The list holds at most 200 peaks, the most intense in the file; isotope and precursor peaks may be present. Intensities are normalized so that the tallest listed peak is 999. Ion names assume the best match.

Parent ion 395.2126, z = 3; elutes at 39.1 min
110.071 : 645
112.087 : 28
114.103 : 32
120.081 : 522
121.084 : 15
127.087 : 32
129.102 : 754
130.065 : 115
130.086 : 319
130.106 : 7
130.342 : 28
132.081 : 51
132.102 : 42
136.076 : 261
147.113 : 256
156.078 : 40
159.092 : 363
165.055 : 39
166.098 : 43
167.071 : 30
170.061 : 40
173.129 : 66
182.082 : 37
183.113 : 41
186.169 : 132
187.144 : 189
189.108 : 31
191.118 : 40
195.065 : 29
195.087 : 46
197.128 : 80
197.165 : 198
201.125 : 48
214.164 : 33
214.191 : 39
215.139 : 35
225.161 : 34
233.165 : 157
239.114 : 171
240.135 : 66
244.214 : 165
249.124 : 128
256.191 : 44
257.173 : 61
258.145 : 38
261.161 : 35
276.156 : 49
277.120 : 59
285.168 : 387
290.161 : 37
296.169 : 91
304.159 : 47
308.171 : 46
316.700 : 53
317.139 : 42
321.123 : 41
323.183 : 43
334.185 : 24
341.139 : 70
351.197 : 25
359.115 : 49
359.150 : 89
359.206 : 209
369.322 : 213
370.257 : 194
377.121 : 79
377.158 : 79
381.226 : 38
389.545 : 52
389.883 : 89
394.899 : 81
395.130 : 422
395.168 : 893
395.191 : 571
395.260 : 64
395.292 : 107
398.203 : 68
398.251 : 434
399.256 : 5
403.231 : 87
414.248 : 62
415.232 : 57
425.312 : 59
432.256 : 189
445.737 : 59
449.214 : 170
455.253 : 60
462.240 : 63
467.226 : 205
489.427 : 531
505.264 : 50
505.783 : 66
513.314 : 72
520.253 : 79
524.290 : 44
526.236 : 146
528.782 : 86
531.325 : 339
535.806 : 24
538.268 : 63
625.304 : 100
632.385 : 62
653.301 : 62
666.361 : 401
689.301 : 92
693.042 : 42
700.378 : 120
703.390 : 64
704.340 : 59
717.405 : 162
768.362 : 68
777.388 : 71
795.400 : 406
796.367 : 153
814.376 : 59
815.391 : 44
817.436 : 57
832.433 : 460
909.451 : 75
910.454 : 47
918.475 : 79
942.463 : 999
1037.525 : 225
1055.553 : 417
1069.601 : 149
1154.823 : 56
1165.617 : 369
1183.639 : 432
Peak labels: {"147.113": "y1", "276.156": "y2", "432.256": "y3", "531.325": "y4", "717.405": "y5", "359.206": "y5^2+", "832.433": "y6", "239.114": "b2", "467.226": "b4", "653.301": "b5", "1037.525": "b8", "129.102": "y1-H2O", "130.086": "y1-NH3", "258.145": "y2-H2O", "414.248": "y3-H2O", "415.232": "y3-NH3", "513.314": "y4-H2O", "700.378": "y5-NH3", "334.185": "b3-H2O", "449.214": "b4-H2O", "445.737": "b7-H2O^2+", "110.071": "imm. H", "112.087": "imm. R-NH3", "159.092": "imm. W", "130.106": "y1-H2O iso1"}
Rank 1: HTIDWVREK
Conf.: 99%
Modifications: none; Chemical formula: C53H82N16O15; Theoretical neutral mass: 1182.6146 Da; Mass error: +1.2 ppm; Backbone bonds with an ion: 7 of 8; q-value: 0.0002; Organism: Homo sapiens

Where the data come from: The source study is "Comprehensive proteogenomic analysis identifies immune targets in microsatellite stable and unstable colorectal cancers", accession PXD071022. The sample comes from Homo sapiens. Recorded for this sample: material: primary tumor tissue (colon); clinical group: colorectal adenocarcinoma; extract: HLA class I peptides (W6/32 immunoprecipitation). No protease was used to prepare these peptides. MS used: Orbitrap Ascend.